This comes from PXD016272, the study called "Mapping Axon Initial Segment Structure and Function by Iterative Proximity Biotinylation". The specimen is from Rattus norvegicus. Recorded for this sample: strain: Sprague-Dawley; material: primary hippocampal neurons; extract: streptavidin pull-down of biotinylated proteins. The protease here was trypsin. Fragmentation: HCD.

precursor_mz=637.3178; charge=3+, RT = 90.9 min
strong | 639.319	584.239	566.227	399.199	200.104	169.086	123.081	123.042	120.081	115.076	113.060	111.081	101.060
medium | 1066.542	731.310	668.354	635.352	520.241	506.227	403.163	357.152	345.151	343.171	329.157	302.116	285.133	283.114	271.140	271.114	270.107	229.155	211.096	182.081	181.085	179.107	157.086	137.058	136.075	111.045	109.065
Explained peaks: y1 182.081 | y5 584.239 | y6 731.310 | b2 200.104 | b3 271.140 | b4 399.199 | b10 1066.542 | y5-CH4SO 520.241 | y5-H2O 566.227 | internal PGM(ox) 302.116 | internal PGM(ox)T 403.163 | imm F 120.081 | imm Y 136.075
Candidate sequences:
  AQAQPIQLTDLFPGM(ox)TY, 0.85
Modifications: oxidation on M15; Molecular formula: C86H132N20O27S; Calculated mass: 1908.9292 Da; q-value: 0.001; Measured neutral mass: 1908.932 Da; Cleavage: one end was not made by the enzyme; Order taken from the database: A1-Q2, P5-D10, P13-T16